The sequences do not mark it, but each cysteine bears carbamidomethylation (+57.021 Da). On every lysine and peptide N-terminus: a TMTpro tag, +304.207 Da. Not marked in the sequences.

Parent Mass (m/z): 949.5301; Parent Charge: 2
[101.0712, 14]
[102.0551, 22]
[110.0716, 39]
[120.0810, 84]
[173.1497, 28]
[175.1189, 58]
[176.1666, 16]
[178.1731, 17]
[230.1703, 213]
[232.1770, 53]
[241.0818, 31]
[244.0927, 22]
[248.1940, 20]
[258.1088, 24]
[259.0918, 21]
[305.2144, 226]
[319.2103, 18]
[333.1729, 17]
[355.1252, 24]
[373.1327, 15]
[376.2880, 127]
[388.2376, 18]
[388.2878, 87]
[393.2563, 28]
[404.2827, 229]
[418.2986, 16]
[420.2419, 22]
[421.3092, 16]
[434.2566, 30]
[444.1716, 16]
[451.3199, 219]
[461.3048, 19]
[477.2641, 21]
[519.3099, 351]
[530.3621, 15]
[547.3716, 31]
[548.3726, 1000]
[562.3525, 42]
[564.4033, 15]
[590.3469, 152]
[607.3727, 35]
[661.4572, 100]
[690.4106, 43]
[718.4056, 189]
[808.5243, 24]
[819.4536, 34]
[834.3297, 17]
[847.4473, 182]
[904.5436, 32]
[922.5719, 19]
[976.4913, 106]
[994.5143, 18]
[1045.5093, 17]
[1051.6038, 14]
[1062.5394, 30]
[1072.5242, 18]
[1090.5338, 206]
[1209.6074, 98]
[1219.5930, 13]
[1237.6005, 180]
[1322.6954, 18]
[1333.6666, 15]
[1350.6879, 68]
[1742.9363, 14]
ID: VDAQEENFLPK
Match probability: 99%
Mods: only the fixed ones; Chemical formula: C73[13C]14H138N16[15N]4O26; Error: +0.7 ppm; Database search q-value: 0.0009; Neutral mass: 1897.046 Da
Peak assignments: 101.0712 [imm(Q)] | 102.0551 [imm(E)] | 120.0810 [imm(F)] | 241.0818 [internal EE-H2O] | 244.0927 [internal EN] | 258.1088 [internal QE] | 259.0918 [internal EE] | 305.2144 [whole tag] | 355.1252 [internal EEN-H2O] | 373.1327 [internal EEN] | 376.2880 [a1] | 404.2827 [b1] | 444.1716 [internal DAQE] | 451.3199 [y1] | 519.3099 [b2] | 530.3621 [y2-H2O] | 548.3726 [y2] | 562.3525 [a3] | 590.3469 [b3] | 661.4572 [y3] | 690.4106 [a4] | 718.4056 [b4] | 808.5243 [y4] | 819.4536 [a5] | 847.4473 [b5] | 922.5719 [y5] | 976.4913 [b6] | 1051.6038 [y6] | 1062.5394 [a7] | 1072.5242 [b7-H2O] | 1090.5338 [b7] | 1209.6074 [a8] | 1219.5930 [b8-H2O] | 1237.6005 [b8] | 1322.6954 [a9] | 1333.6666 [b9-NH3] | 1350.6879 [b9]

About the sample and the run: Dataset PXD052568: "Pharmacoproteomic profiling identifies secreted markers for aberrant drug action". The sample was taken from Homo sapiens. Experimental condition: strain: HepaRG. Proteolysis: trypsin.